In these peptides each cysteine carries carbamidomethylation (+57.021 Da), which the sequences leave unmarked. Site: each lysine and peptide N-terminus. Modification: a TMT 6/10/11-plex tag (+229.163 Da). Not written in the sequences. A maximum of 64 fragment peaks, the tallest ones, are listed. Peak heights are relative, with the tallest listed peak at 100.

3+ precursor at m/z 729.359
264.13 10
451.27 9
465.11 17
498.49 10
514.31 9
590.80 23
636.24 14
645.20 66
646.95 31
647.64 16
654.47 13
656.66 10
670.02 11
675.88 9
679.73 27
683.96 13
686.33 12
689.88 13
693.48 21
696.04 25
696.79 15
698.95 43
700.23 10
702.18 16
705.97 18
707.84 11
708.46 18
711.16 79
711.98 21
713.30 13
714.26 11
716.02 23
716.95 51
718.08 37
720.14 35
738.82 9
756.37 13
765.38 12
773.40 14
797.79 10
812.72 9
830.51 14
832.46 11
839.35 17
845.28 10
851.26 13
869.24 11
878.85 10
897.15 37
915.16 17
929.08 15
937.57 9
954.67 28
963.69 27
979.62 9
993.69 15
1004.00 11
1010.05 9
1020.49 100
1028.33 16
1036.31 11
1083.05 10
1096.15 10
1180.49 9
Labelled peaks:
  897.15 y7
  773.40 b5
  1028.33 b8
  963.69 b15++
  1020.49 b16++
  645.20 b4 or b10++
Assignment: DTAQQGVVNFPYDDFIQ (probable)
Elemental formula: C96[13C]4H145N22[15N]O32
Explained intensity: 21%
Backbone bonds with an ion: 5 of 16
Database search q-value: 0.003
Protein match: Sorcin (SRI, P30626)
Protein positions: 177-193
Peptide ends: one end was not made by the enzyme

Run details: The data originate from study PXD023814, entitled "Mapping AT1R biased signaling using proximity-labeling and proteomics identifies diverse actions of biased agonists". The sample analysed here came from Homo sapiens. The study maps proteins near the angiotensin II type 1 receptor (AT1R) after stimulation with six ligands of different bias (full agonist, partial agonist, G protein-biased and beta-arrestin-biased agonists) at 90 s, 10 min and 60 min, using APEX peroxidase proximity labeling in receptor-overexpressing cells. Biotinylated proteins were enriched and quantified by multiplexed TMT proteomics, with four independent experiments per time point. The sample: material: cells (streptavidin-enriched proximity-labeled proteins); genotype: doxycycline-inducible AT1R-APEX overexpression; extract: biotin-streptavidin enrichment; method: TMT multiplexed labeling, Orbitrap. Digestion: trypsin. Method used for fragmentation: CID. Fragment masses are of low resolution, good to about 0.5 m/z.